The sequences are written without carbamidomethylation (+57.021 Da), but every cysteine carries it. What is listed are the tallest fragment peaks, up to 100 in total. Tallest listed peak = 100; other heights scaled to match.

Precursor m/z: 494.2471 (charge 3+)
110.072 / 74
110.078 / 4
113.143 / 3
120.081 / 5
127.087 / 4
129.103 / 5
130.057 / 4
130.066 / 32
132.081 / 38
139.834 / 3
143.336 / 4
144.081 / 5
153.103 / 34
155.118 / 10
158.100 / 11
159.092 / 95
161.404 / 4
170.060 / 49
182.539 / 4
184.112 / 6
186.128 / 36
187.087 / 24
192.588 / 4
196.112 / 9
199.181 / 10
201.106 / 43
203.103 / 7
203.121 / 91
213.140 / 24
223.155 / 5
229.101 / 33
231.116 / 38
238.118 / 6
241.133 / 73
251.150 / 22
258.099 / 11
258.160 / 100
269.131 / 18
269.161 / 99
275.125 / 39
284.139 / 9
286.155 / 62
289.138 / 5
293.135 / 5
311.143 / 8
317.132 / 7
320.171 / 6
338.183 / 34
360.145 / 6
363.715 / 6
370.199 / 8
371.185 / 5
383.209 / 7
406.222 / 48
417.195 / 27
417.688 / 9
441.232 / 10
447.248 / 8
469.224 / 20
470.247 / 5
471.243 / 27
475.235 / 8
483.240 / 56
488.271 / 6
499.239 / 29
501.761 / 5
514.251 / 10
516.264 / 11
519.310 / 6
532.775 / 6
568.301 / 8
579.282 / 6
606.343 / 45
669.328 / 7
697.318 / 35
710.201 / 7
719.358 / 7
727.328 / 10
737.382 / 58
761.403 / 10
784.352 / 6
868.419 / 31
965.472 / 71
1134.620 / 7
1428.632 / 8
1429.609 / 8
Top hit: WVMVPMMSLHHL - almost certain
Mods: none; Chemical formula: C68H105N17O14S3; Theoretical neutral mass: 1479.7189 Da; Mass error: +0.4 ppm; Share of listed intensity explained: 63%; Backbone bonds with an ion: 9 of 11; Residues whose order the peaks leave open: W1-V2, H11-L12
Explained peaks: 110.072 = immonium H, 159.092 = immonium W, 201.106 = int(PM-CO), 203.121 = int(VM-CO), 229.101 = int(PM), 231.116 = int(VM), 251.150 = y2-H2O, 258.160 = a2, 269.161 = y2, 275.125 = int(HH), 286.155 = b2, 320.171 = int(SLH-H2O), 338.183 = int(SLH), 360.145 = int(PMM), 406.222 = y3, 417.195 = b3, 469.224 = int(MSLH), 483.240 = y8++, 488.271 = a4, 516.264 = b4, 519.310 = y4, 532.775 = y9++, 606.343 = y5, 697.318 = int(PMMSLH), 719.358 = y6-H2O, 737.382 = y6, 868.419 = y7, 965.472 = y8

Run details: The origin of the sample is Homo sapiens. Tandem mass spectra were obtained by HCD.